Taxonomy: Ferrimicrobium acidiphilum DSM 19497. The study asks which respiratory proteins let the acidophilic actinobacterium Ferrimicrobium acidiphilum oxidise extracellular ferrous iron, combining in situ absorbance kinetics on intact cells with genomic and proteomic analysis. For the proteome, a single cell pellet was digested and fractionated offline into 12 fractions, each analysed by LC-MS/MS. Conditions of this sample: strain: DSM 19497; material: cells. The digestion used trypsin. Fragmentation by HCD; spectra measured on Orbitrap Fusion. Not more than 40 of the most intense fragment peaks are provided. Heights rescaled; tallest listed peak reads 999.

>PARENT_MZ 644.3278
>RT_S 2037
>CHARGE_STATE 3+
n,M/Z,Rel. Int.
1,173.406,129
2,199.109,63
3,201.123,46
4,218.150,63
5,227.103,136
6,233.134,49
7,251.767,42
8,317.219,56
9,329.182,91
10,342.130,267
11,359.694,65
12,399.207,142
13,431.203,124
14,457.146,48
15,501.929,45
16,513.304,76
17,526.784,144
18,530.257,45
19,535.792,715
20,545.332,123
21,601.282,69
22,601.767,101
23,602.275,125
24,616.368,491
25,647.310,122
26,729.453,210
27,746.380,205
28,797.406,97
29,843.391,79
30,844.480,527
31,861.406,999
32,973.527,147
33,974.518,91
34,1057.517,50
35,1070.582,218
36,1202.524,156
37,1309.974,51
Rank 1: M[Oxidation]LKEEVDPEDIAEVVAK
ID confidence: high, 99%
Mods: oxidation on M1
Cleavages seen: 10 of 16
Protein: Chaperone protein ClpB (clpB, A0A0D8FVV8)
Location: 517-533
Precursor neutral mass: 1929.962 Da
Order taken from the database: M1-E5, E13-V14, A16-K17
Fragment ions:
* 218.15 = y2
* 317.22 = y3
* 545.33 = y5
* 616.37 = y6
* 729.45 = y7
* 844.48 = y8
* 973.53 = y9
* 1070.58 = y10
* 535.79 = y10²⁺
* 647.31 = b5
* 746.38 = b6
* 861.41 = b7
* 431.20 = b7²⁺
* 1202.52 = b10
* 601.77 = b10²⁺
* 201.12 = y2-NH3
* 526.78 = y10-H2O²⁺
* 797.41 = b7-CH4SO
* 843.39 = b7-H2O
* 233.13 = a2
* 199.11 = int(PE-CO)
* 227.10 = int(PE)
* 342.13 = int(DPE)
* 602.28 = b10²⁺+i